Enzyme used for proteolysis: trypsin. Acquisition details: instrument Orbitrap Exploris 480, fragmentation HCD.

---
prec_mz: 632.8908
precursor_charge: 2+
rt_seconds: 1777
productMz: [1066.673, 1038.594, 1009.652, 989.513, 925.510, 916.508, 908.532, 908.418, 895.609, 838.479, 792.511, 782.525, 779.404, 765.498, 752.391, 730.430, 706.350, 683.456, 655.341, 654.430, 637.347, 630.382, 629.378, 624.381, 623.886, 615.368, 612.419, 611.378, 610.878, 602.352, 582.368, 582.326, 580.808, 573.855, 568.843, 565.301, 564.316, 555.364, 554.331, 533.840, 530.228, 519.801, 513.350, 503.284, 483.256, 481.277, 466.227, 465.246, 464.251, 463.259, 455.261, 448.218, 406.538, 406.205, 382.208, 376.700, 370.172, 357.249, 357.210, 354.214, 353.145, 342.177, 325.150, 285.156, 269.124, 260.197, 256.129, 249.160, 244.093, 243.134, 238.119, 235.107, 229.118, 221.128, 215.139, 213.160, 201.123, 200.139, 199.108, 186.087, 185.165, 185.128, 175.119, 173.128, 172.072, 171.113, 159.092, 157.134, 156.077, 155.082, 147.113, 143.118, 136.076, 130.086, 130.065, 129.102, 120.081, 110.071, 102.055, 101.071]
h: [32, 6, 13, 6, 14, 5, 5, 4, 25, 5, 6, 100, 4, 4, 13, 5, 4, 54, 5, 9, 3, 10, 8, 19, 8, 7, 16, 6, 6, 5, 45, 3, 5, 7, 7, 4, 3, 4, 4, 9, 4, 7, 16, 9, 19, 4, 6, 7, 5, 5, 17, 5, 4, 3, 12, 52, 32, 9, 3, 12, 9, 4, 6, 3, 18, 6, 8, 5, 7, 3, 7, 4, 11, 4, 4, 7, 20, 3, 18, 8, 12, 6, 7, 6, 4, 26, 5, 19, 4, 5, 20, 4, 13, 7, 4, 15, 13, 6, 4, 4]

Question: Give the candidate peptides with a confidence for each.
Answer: TPGNIVAVRPLK
Assignment confidence: 99%

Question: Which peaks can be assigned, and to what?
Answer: {"147.113": "y1 +K", "260.197": "y2 +L", "357.249": "y3 +P", "513.350": "y4 +R", "612.419": "y5 +V", "683.456": "y6 +A", "782.525": "y7 +V", "895.609": "y8 +I", "1009.652": "y9 +N", "1066.673": "y10 +G", "533.840": "y10++", "582.368": "y11++ +P", "199.108": "b2 +TP", "256.129": "b3 +G", "370.172": "b4 +N", "483.256": "b5 +I", "582.326": "b6 +V", "908.532": "b9 +AVR", "129.102": "y1-H2O", "130.086": "y1-NH3", "765.498": "y7-NH3", "573.855": "y11-NH3++", "238.119": "b3-H2O", "353.145": "b4-NH3", "465.246": "b5-H2O", "466.227": "b5-NH3", "564.316": "b6-H2O", "565.301": "b6-NH3", "171.113": "a2", "342.177": "a4", "455.261": "a5", "554.331": "a6", "623.886": "prec-H2O++", "624.381": "prec-NH3++", "155.082": "internal PG", "172.072": "internal GN", "185.165": "internal IV-CO", "213.160": "internal IV", "269.124": "internal PGN", "285.156": "internal GNI", "382.208": "internal PGNI", "481.277": "internal PGNIV"}